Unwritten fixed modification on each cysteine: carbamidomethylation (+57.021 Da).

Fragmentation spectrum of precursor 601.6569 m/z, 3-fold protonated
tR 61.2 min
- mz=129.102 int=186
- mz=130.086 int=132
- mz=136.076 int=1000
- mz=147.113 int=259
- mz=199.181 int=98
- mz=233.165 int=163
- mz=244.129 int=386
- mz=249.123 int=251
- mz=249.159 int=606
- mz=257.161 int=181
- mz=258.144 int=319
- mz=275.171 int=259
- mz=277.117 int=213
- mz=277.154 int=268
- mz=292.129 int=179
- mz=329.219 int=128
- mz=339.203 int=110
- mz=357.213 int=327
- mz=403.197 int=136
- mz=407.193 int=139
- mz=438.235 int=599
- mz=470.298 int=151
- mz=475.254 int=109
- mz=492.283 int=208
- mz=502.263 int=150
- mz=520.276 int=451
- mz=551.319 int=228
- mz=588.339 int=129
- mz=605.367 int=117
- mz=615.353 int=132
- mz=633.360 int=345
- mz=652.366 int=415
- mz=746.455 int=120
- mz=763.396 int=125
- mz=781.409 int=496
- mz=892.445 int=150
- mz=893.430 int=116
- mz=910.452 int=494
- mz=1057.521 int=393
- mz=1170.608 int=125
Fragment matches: y1 = 147.113 | y2 = 275.171 | y3 = 438.235 | y4 = 551.319 | y5 = 652.366 | y6 = 781.409 | y7 = 910.452 | y8 = 1057.521 | y9 = 1170.608 | b2 = 277.154 | b5 = 520.276 | b6 = 633.360 | y1-H2O = 129.102 | y1-NH3 = 130.086 | y2-H2O = 257.161 | y2-NH3 = 258.144 | y6-H2O = 763.396 | y7-H2O = 892.445 | y7-NH3 = 893.430 | b4-H2O = 403.197 | b5-H2O = 502.263 | b6-H2O = 615.353 | a2 = 249.159 | a5 = 492.283 | a6 = 605.367 | int SGV = 244.129 | int FE-CO = 249.123 | int FE = 277.117 | int YQ = 292.129 | int LSGV = 357.213 | immonium Y = 136.076
Match: YLSGVILFEETLYQK
Match confidence: high, 99%
Mods: none
Formula: C86H131N17O25
Precursor error: -0.7 ppm
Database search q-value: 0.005
Neutral mass: 1801.949 Da
Peptide ends: one end was not made by the enzyme

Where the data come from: The enzyme used for digestion was trypsin. Measured on Q Exactive HF.